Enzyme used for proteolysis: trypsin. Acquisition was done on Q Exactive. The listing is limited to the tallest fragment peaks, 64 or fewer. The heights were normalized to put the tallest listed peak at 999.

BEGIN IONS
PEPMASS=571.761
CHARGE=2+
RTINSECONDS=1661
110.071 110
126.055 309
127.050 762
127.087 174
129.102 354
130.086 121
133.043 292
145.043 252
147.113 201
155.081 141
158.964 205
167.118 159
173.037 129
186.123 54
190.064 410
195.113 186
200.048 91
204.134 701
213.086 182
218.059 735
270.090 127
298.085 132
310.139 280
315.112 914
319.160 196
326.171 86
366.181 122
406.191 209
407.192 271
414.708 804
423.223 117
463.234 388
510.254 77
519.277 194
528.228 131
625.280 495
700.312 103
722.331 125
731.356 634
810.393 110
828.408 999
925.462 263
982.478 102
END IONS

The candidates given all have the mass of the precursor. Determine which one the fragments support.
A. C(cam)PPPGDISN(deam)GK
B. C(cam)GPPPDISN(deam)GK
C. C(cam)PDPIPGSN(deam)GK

C(cam)GPPPDISN(deam)GK, candidate B. Totals of matched b and y ions: 6 for A, 14 for B and 5 for C.

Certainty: confident, 99%
Assigned peaks:
  127.087 internal GP-CO
  129.102 y1-H2O
  130.086 y1-NH3
  133.043 a1
  147.113 y1
  155.081 internal GP
  167.118 internal PP-CO
  186.123 y2-H2O
  190.064 a2
  195.113 internal PP
  200.048 b2-H2O
  204.134 y2
  213.086 internal PD
  218.059 b2
  310.139 internal PPD
  315.112 b3
  319.160 y3
  326.171 internal PDI
  366.181 y7++
  406.191 y4
  407.192 internal PPPD
  414.708 y8++
  423.223 internal PPDI
  463.234 y9++
  510.254 internal PPDIS
  519.277 y5
  528.228 internal PDISN(deam)
  625.280 internal PPDISN(deam)
  731.356 y7
  810.393 y8-H2O
  828.408 y8
  925.462 y9
  982.478 y10